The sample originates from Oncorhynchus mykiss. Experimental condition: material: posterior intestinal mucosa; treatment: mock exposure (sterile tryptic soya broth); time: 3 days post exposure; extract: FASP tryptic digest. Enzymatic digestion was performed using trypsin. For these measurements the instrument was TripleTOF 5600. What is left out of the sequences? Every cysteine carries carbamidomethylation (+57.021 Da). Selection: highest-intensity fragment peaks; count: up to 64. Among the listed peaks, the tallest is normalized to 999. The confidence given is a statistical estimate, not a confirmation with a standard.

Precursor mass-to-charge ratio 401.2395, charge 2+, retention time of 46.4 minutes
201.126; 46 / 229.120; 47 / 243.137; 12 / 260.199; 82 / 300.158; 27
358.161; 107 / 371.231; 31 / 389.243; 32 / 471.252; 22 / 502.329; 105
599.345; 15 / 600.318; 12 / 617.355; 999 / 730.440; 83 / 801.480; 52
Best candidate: AIDLELK, secure
Calculated mass: 800.4644 Da
Explained intensity: 93%
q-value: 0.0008
Neutral mass: 800.464 Da
Identified fragments: 201.126: int. ID-28 | 229.120: int. ID | 243.137: int. LE | 260.199: y(2) | 300.158: b(3) | 371.231: y(3)-18 | 389.243: y(3) | 471.252: int. IDLE | 502.329: y(4) | 599.345: y(5)-18 | 617.355: y(5) | 730.440: y(6) | 801.480: precursor